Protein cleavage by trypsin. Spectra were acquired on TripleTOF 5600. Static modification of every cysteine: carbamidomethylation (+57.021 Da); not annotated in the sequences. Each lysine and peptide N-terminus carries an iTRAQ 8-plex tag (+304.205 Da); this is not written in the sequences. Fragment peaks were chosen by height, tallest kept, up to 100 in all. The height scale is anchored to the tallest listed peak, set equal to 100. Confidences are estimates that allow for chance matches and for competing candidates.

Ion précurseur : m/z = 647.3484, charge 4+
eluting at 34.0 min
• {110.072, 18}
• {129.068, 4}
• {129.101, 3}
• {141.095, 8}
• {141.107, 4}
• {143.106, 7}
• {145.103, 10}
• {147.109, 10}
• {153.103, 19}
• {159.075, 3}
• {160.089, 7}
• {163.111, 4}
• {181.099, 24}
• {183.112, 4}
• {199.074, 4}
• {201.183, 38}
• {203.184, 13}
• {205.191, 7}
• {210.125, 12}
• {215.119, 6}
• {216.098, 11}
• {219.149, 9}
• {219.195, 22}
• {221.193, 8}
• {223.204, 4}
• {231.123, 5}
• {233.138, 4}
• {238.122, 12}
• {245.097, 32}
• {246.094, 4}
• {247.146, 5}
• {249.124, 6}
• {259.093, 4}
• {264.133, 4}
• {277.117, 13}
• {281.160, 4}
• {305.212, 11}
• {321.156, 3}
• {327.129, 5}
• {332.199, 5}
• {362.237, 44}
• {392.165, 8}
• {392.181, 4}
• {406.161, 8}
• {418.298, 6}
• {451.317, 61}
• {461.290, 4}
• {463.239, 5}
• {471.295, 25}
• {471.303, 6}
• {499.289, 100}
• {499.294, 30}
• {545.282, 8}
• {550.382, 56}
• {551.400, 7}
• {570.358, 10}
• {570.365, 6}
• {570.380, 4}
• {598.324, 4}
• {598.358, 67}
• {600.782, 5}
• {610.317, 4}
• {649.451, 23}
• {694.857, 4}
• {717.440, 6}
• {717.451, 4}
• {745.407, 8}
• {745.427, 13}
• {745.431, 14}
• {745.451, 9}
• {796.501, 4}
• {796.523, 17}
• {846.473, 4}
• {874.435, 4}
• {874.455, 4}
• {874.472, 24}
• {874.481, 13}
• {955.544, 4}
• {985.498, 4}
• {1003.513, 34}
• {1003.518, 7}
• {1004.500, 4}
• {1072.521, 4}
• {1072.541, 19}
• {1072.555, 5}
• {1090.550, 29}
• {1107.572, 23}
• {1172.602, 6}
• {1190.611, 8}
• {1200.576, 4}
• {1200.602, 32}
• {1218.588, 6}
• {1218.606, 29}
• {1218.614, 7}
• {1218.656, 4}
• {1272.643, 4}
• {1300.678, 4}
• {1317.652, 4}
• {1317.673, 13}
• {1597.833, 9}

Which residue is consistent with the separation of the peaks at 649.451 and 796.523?
The gap is 147.072, which matches phenylalanine (F), residue mass 147.068.

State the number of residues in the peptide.
A total of 18 residues.

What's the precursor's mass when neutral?
Evaluating 4 × (m/z − 1.00728) gives 2585.364 Da.

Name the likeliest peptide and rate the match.
1. GHVFEESQVAGTPM[+15.9949]FVVK (secure)

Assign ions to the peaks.
| m/z | ion |
|---|---|
| 110.072 | H immonium |
| 159.075 | int GT |
| 216.098 | int SQ |
| 219.149 | int VF-CO |
| 245.097 | int PM[+15.9949] |
| 247.146 | int VF |
| 249.124 | int FE-CO |
| 259.093 | int EE |
| 277.117 | int FE |
| 305.212 | tag ion |
| 362.237 | b1 |
| 392.165 | int PM[+15.9949]F |
| 406.161 | int FEE |
| 451.317 | y1 |
| 471.295 | a2 |
| 499.294 | b2 |
| 550.382 | y2 |
| 570.365 | a3 |
| 598.358 | b3 |
| 649.451 | y3 |
| 694.857 | b10++ |
| 745.431 | b4 |
| 796.523 | y4 |
| 846.473 | a5 |
| 874.472 | b5 |
| 985.498 | b6-H2O |
| 1003.513 | b6 |
| 1072.541 | b7-H2O |
| 1090.550 | b7 |
| 1190.611 | a8 |
| 1200.602 | b8-H2O |
| 1218.606 | b8 |
| 1317.673 | b9 |